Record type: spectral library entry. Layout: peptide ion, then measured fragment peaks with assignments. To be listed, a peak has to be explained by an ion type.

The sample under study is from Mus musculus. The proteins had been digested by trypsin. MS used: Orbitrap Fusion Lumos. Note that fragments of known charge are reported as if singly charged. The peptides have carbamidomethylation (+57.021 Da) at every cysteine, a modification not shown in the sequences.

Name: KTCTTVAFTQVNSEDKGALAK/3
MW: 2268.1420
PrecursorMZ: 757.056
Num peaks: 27
120.081 200 imm(F)
129.102 449 y1-H2O
147.113 99 y1
218.149 128 y2
496.751 92 b9-H2O^2
516.770 171 y10^2
587.391 74 y6
680.857 99 y13^2
691.346 193 b6
762.378 504 b7
909.453 293 b8
918.488 152 y9
940.495 169 y18^2
1010.501 191 b9
1015.509 182 y10-NH3
1026.511 88 b19^2
1032.531 999 y10
1120.552 101 b10-H2O
1131.601 441 y11
1138.561 347 b10
1237.632 100 b11
1259.670 94 y12
1360.716 85 y13
1578.818 272 y15
2040.015 260 y19
2123.043 162 b20
2141.063 633 y20
Certainty: near certain